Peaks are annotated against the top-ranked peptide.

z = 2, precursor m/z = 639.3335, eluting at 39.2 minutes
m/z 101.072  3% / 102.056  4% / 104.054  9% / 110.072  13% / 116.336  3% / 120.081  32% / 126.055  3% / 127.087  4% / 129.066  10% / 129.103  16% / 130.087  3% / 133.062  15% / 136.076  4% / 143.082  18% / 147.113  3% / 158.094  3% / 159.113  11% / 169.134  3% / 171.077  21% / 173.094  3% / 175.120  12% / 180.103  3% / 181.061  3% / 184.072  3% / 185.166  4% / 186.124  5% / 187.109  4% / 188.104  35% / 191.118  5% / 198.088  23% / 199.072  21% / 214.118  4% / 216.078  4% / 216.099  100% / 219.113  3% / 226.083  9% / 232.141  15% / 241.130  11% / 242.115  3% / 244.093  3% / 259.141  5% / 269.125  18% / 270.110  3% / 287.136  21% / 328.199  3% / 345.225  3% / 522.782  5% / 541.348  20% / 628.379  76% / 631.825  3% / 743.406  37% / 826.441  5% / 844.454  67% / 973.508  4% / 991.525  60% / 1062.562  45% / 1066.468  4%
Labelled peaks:
175.120  y1 +R
232.141  y2 +G
345.225  y3 +L
541.348  y5 +PV
628.379  y6 +S
743.406  y7 +D
844.454  y8 +T
991.525  y9 +F
1062.562  y10 +A
216.099  b2 +NT
287.136  b3 +A
158.094  y1-NH3
328.199  y3-NH3
826.441  y8-H2O
973.508  y9-H2O
522.782  y10-H2O++
198.088  b2-H2O
199.072  b2-NH3
269.125  b3-H2O
270.110  b3-NH3
188.104  a2
259.141  a3
173.094  internal TA
191.118  internal AF-CO
219.113  internal AF
120.081  imm F
Rank 1: NTAFTDSPVLGR (99%)
Mods: none; Elemental formula: C55H88N16O19; Precursor error: +8.8 ppm; Explained intensity: 75%; Cleavages seen: 9 of 11; Protein: Vacuolin-B (vacB, Q54WZ2)

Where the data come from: The biological material was derived from Dictyostelium discoideum. Protease: trypsin. Acquisition details: instrument Q Exactive, fragmentation HCD.